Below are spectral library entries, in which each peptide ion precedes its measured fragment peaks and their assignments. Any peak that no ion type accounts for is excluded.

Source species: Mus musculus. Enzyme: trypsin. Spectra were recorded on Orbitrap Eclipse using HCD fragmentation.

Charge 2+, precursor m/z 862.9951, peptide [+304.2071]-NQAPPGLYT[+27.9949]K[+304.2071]
1178.672(8) = y8
1107.635(87) = y7
1010.583(36) = y6
982.566(7) = b7
913.531(20) = y5
743.425(19) = y3
618.352(77) = b3
590.357(36) = a3
580.362(8) = y2
562.351(18) = y2-H2O
554.321(15) = y7++
547.315(100) = b2
528.281(8) = PPGLY internal
519.320(28) = a2
451.319(14) = y1
419.257(52) = b1
391.261(10) = a1
365.218(8) = PPGL internal
305.214(29) = cleaved tag
268.165(8) = PGL internal
155.081(8) = PG internal
Confidence in the match: good, 90%